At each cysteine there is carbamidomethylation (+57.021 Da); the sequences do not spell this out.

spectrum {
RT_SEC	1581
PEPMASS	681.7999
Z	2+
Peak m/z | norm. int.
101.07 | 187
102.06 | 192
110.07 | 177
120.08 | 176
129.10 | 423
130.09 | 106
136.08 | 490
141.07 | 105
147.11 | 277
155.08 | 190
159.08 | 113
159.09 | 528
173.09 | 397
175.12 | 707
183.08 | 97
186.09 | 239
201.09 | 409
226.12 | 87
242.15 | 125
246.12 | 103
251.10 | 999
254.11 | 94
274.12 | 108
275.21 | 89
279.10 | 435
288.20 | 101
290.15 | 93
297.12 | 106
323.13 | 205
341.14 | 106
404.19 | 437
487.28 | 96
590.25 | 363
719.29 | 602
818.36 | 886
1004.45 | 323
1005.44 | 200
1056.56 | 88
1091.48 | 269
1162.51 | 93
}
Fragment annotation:
175.12,y1+ +R
290.15,y2+ +D
404.19,y3+ +N
590.25,y5+ +AD
719.29,y6+ +E
818.36,y7+ +V
1004.45,y8+ +W
1091.48,y9+ +S
1162.51,y10+ +A
201.09,b2+ +EA
183.08,b2-H2O+
254.11,b3-H2O+
341.14,b4-H2O+
102.06,a1+
173.09,a2+
141.07,int. AS-H2O
159.08,int. AS
246.12,int. SW-CO
274.12,int. SW
159.09,immonium W
Best match: EAASWVEADNDR
Assignment confidence: very high
Modifications: none
Chemical formula: C56H83N17O23
Theoretical neutral mass: 1361.5848 Da
Organism: Phaeodactylum tricornutum
Residues the ladder does not order: E1-A2, A8-D9

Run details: This sample is of Phaeodactylum tricornutum origin. The sample: strain: Pt1 CCMP2561; material: cells; time: 7 days. Digested with trypsin. Instrument and fragmentation method: Q Exactive HF, HCD.